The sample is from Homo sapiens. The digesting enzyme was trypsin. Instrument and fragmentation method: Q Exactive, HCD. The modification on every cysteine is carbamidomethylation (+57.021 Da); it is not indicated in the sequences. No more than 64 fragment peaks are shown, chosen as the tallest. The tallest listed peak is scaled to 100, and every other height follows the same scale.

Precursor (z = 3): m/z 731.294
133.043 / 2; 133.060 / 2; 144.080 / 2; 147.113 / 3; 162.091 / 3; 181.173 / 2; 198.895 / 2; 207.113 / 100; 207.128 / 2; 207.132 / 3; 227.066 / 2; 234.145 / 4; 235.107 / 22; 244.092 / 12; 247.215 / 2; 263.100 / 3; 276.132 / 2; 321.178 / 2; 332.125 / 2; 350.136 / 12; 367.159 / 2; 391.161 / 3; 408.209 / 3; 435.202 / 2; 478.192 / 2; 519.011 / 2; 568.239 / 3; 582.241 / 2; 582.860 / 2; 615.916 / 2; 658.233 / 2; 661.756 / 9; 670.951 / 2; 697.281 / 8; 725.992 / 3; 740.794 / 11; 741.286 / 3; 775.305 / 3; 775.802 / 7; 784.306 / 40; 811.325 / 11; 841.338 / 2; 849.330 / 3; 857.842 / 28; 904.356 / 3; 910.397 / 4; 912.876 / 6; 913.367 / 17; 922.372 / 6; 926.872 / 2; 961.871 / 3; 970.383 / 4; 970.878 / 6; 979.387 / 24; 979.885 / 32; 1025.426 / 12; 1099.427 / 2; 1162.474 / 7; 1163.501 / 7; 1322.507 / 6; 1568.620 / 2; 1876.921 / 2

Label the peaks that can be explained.
147.113  y1
234.145  y2
321.178  y3
408.209  y4
568.239  y5
697.281  y6
811.325  y7
910.397  y8
1025.426  y9
1162.474  y10
1322.507  y11
661.756  y11++
740.794  y13++
784.306  y14++
857.842  y15++
979.387  y17++
235.107  b2
350.136  b3
478.192  b4
775.305  y14-H2O++
775.802  y14-NH3++
849.330  y15-NH3++
912.876  y16-H2O++
913.367  y16-NH3++
970.383  y17-H2O++
332.125  b3-H2O
207.113  a2
244.092  internal-DQ
276.132  internal-QF
391.161  internal-FDQ
133.043  C(cam) immonium
970.878  y17-H2O++ iso1
979.885  y17++ iso1

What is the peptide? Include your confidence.
SFDQFSSACHDVNECSSSK [99%]